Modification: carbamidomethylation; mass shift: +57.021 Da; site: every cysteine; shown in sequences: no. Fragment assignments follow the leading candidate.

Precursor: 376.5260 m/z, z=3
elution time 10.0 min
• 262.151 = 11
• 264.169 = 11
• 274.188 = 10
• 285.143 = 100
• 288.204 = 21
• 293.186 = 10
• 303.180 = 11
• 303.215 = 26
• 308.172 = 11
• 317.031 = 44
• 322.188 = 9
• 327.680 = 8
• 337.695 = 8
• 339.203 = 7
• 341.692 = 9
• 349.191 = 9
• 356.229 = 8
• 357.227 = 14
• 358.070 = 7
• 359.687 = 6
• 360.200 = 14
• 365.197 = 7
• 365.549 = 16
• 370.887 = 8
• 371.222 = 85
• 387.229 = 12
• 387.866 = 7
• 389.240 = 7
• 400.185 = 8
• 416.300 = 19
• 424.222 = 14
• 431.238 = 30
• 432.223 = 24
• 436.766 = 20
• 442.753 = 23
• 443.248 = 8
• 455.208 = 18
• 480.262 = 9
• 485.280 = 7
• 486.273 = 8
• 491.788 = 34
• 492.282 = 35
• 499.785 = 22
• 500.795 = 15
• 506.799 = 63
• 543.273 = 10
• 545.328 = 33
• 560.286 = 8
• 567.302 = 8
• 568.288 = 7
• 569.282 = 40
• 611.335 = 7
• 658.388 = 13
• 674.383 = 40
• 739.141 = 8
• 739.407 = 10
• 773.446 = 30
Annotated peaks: 303.18: y(2), 360.20: y(3), 431.24: y(4), 560.29: y(5), 308.17: b(3), 455.21: b(4), 568.29: b(5)
Candidate: HVAM[Oxidation]LEAGQR - highly likely, 90%
Modifications: oxidation on M4
Elemental formula: C46H78N16O15S
Monoisotopic mass: 1126.5553 Da
Precursor mass error: +0.7 ppm
Matched intensity: 9%
Bonds covered: 6 of 9
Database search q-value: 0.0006
Protein's organism: Myxococcus xanthus

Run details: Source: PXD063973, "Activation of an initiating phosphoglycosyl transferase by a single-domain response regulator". The sample under study is from Myxococcus xanthus DK 1622. The sample: strain: DK1622 background; material: cells. Digestion: trypsin. The instrument in this experiment was Orbitrap Exploris 480; ions were fragmented by HCD.